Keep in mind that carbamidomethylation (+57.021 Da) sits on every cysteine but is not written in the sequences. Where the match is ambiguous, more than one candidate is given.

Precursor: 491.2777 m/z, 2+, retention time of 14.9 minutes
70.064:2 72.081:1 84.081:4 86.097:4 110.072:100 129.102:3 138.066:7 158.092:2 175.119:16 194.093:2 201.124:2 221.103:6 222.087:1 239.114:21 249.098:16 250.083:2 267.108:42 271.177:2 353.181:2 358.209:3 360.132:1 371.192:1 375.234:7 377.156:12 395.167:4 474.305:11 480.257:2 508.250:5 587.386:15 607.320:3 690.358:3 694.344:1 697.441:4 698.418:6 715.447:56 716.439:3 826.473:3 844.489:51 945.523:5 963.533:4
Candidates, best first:
1. HEQLVSIR - very high
Chemical formula: C42H72N14O13
Calculated mass: 980.5403 Da
Explained intensity: 90%
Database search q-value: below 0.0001
Source protein: Uncharacterized protein (SMACR_05521, A0A8S8ZW50)
Position in protein: 268-275
Assignments:
* 110.07 = immonium H
* 715.45 = y6+
* 844.49 = y7+
* 267.11 = b2+
* 239.11 = a2+
* 249.10 = b2-H2O+
* 175.12 = y1+
* 587.39 = y5+
* 377.16 = b3-H2O+
* 474.31 = y4+
* 375.23 = y3+
* 698.42 = y6-NH3+
* 508.25 = b4+
* 395.17 = b3+
* 86.10 = immonium L/I
* 697.44 = y6-H2O+
* 607.32 = b5+
* 826.47 = y7-H2O+
* 358.21 = y3-NH3+
* 158.09 = y1-NH3+
* 271.18 = y2-NH3+
* 480.26 = a4+
* 353.18 = internal EQL-H2O
* 201.12 = internal SI
* 72.08 = immonium V
* 694.34 = b6+
* 371.19 = internal EQL

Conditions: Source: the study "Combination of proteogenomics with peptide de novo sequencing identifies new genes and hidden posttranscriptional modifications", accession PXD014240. Species: Sordaria macrospora. The protease used was trypsin.